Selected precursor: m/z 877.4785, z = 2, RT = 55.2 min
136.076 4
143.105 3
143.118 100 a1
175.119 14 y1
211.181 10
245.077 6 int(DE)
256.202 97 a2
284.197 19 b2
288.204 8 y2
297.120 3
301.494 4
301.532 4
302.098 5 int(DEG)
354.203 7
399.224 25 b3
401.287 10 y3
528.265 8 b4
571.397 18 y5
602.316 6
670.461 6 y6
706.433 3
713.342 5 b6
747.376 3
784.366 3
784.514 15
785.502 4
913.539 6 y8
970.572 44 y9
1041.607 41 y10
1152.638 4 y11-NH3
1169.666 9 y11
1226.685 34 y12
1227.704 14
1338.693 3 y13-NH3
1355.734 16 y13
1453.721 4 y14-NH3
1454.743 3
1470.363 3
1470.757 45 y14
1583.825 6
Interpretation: (+57.02)-LLDEGQAGENVGLLLR (0.65)
Measured neutral mass: 1752.942 Da

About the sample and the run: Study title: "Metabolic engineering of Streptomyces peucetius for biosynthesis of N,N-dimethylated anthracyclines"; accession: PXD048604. Sample: Streptomyces peucetius subsp. caesius. Protein digestion was performed with trypsin. Recorded with HCD fragmentation (instrument: Q Exactive HF).